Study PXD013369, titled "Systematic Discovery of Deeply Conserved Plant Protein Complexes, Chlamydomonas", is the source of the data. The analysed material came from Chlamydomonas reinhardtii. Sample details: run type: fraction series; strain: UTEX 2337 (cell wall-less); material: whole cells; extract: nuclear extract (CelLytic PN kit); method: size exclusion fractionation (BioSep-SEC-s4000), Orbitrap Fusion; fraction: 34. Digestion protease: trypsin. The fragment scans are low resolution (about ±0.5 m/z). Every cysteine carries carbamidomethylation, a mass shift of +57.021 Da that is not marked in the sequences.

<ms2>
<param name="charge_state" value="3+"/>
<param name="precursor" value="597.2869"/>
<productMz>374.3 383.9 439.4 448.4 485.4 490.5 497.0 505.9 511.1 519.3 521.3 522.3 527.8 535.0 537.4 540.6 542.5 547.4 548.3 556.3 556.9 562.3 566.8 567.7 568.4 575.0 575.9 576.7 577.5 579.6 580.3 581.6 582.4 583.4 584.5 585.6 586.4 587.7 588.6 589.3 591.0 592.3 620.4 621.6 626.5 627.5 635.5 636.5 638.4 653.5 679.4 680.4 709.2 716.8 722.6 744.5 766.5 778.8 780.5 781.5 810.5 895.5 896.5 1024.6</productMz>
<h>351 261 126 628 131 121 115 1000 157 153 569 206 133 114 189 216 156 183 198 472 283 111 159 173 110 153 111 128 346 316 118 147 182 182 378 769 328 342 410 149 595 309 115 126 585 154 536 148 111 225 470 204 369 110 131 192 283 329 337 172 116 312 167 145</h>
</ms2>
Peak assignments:
* 374.3 = y3 +AQR
* 521.3 = y4 +F
* 592.3 = y5 +A
* 679.4 = y6 +S
* 780.5 = y7 +T
* 1024.6 = y9 +ED
* 576.7 = y10 2+ +Q
* 537.4 = b5
* 638.4 = b6 +T
* 766.5 = b7 +Q
* 383.9 = b7 2+
* 505.9 = b9 2+ +ED
* 556.3 = b10 2+ +T
* 635.5 = b12 2+ +SA
* 709.2 = b13 2+ +F
* 744.5 = b14 2+ +A
* 620.4 = b6-H2O
* 439.4 = b8-H2O 2+ or y8-H2O 2+
* 448.4 = y8 2+ or b8 2+
* 497.0 = b9-H2O 2+ or b14 3+
* 895.5 = y8 or b8
* 522.3 = y4 13C
* 680.4 = y6 13C
* 781.5 = y7 13C
ID: HRGSVTQEDTSAFAQR
Confidence in the match: almost certain, 99%
Mods: none | Elemental formula: C73H116N26O27 | Explained intensity: 46% | Protein: ShKT domain-containing protein (CHLRE_04g218500v5, A0A2K3DU29) | Protein positions: 85-100 | Taxon: Chlamydomonas reinhardtii | Order not fixed by the main ion series: H1-V5, E8-D9, Q15-R16